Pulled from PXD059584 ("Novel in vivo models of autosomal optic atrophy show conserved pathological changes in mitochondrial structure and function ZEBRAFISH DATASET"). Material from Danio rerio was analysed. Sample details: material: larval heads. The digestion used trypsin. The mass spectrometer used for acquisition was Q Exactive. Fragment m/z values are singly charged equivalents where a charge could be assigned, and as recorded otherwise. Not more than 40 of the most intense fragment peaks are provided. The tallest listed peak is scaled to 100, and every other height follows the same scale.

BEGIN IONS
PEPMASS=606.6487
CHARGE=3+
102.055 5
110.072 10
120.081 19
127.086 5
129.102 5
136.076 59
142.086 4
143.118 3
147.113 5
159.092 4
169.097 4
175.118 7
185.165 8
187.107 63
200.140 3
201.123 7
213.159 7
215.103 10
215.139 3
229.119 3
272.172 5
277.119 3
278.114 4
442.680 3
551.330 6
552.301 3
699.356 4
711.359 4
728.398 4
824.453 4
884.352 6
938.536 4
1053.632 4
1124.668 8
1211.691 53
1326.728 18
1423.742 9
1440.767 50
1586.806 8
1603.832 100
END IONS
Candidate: DVYNDSALVIWNRPR
Reliability: 99%
Modified residues: none
Theoretical neutral mass: 1816.9220 Da
Mass error: +1.2 ppm
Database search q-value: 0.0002
Species: Danio rerio
Residues the ladder does not order: D1-V2, L8-I10, W11-R13
Annotated peaks:
y1	175.12
y2	272.17
y5	728.40
y8	1053.63
y9	1124.67
y10	1211.69
y11	1326.73
y12	1440.77
y13	1603.83
b2	215.10
y6-NH3	824.45
y12-NH3	1423.74
y13-NH3	1586.81
a2	187.11
LV-CO internal	185.17
LV internal	213.16
YN internal	278.11
immonium Y	136.08
immonium W	159.09